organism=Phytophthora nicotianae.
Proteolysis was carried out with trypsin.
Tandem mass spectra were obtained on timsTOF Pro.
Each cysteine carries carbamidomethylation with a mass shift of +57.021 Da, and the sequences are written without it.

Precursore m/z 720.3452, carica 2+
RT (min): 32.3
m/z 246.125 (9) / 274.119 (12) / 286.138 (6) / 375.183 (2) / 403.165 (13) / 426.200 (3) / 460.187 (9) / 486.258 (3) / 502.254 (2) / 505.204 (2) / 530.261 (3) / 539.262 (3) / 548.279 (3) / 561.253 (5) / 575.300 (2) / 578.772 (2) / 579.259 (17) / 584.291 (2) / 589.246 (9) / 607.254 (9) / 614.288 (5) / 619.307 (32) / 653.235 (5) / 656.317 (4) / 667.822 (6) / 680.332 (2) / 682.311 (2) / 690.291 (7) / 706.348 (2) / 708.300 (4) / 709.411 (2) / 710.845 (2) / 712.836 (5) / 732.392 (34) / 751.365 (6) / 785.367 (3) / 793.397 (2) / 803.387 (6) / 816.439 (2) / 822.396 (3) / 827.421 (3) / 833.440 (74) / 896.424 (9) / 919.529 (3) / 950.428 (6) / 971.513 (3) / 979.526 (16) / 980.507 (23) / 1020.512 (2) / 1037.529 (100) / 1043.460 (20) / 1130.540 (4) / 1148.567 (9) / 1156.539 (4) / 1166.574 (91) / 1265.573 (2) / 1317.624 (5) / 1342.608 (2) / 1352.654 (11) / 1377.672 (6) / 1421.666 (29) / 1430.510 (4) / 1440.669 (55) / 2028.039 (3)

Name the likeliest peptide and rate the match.
SWEGFTLESVER
Confidence: 0.99

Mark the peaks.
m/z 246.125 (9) a2 / 274.119 (12) b2 / 286.138 (6) ? / 375.183 (2) ? / 403.165 (13) b3 / 426.200 (3) ? / 460.187 (9) b4 / 486.258 (3) ? / 502.254 (2) ? / 505.204 (2) ? / 530.261 (3) ? / 539.262 (3) ? / 548.279 (3) ? / 561.253 (5) ? / 575.300 (2) ? / 578.772 (2) ? / 579.259 (17) a5 / 584.291 (2) ? / 589.246 (9) b5-H2O / 607.254 (9) b5 / 614.288 (5) ? / 619.307 (32) y5 / 653.235 (5) ? / 656.317 (4) ? / 667.822 (6) y11-H2O^2 / 680.332 (2) ? / 682.311 (2) ? / 690.291 (7) b6-H2O / 706.348 (2) ? / 708.300 (4) b6 / 709.411 (2) ? / 710.845 (2) ? / 712.836 (5) ? / 732.392 (34) y6 / 751.365 (6) ? / 785.367 (3) ? / 793.397 (2) ? / 803.387 (6) ? / 816.439 (2) ? / 822.396 (3) ? / 827.421 (3) ? / 833.440 (74) y7 / 896.424 (9) ? / 919.529 (3) ? / 950.428 (6) b8 / 971.513 (3) ? / 979.526 (16) ? / 980.507 (23) y8 / 1020.512 (2) y9-NH3 / 1037.529 (100) y9 / 1043.460 (20) ? / 1130.540 (4) ? / 1148.567 (9) y10-H2O / 1156.539 (4) ? / 1166.574 (91) y10 / 1265.573 (2) b11 / 1317.624 (5) ? / 1342.608 (2) ? / 1352.654 (11) y11 / 1377.672 (6) ? / 1421.666 (29) ? / 1430.510 (4) ? / 1440.669 (55) ? / 2028.039 (3) ?
Probable second peptide in the scan: VDALM[Oxidation]DEINFMK, charge 2, m/z 721.34; its peaks: 896.424 y7, 1043.460 y8, 1156.539 y9, 1342.608 y11